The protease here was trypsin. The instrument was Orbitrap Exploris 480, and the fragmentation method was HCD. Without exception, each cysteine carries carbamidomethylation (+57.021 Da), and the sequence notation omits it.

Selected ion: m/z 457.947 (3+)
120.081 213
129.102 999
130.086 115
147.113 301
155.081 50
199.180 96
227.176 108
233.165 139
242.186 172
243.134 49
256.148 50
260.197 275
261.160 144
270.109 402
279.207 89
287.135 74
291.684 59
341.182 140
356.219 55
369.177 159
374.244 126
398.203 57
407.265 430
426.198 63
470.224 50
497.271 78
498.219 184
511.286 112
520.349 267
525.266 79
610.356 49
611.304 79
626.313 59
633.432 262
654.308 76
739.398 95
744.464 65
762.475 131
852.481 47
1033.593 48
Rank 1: IKPGDVELIFLK
Estimated probability: 0.99
Formula: C66H110N14O17 | Share of listed intensity explained: 87% | Cleavages seen: 9 of 11 | Measured neutral mass: 1370.819 Da | Order not shown by the fragments: I1-K2, G4-D5
Identified fragments: immonium F 120.081 | y1-H2O 129.102 | y1-NH3 130.086 | y1 147.113 | internal PG 155.081 | internal LI-CO 199.180 | internal LI 227.176 | internal IF-CO 233.165 | b2 242.186 | internal EL 243.134 | b5(2+) 256.148 | y2 260.197 | internal IF 261.160 | internal PGD 270.109 | internal ELI 356.219 | internal PGDV 369.177 | internal LIF 374.244 | internal KPGD 398.203 | y3 407.265 | internal PGDVE 498.219 | b5 511.286 | y4 520.349 | b6 610.356 | internal PGDVEL 611.304 | y5 633.432 | b7 739.398 | y6-H2O 744.464 | y6 762.475 | b8 852.481 | y9 1033.593